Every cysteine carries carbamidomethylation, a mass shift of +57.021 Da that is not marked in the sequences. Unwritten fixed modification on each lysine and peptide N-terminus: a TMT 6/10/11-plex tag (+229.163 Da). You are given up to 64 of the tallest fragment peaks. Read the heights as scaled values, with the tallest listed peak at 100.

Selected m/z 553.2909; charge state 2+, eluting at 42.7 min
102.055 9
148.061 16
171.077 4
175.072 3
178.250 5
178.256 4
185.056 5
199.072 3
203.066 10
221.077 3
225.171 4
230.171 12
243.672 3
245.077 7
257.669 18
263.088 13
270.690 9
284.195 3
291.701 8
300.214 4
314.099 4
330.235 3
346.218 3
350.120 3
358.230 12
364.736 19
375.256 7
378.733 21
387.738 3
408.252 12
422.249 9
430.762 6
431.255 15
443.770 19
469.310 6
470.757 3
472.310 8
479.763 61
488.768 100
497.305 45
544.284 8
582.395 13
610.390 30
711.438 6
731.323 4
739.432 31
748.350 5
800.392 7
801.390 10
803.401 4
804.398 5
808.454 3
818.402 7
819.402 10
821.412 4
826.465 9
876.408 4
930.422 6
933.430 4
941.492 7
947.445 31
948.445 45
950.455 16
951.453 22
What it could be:
1. QRIESDE: 95%
Mods: only the fixed ones | Chemical formula: C42[13C]4H77N12[15N]O18 | Matched intensity: 39% | Protein's organism: Desulfitobacterium hafniense
Ions assigned: b6++ = 479.76, b2-NH3 = 497.31, b4-NH3 = 739.43, b3-NH3 = 610.39, b4++ = 378.73, y1 = 148.06, y2 = 263.09, b1 = 358.23, intact tag = 230.17, E immonium = 102.06, b5++ = 422.25, b5-NH3 = 826.47, precursor-H2O++ = 544.28, b6-NH3 = 941.49, y2-H2O = 245.08, y6 = 748.35, y6-NH3 = 731.32, a1 = 330.24, y3 = 350.12, b6-H2O++ = 470.76

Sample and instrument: Sample source (organism): Desulfitobacterium hafniense DCB-2. Experimental condition: strain: DCB-2; material: cells; extract: OFF-Gel peptide fraction; fraction: 01. The protease here was trypsin. The instrument was Orbitrap Fusion Lumos, and the fragmentation method was HCD.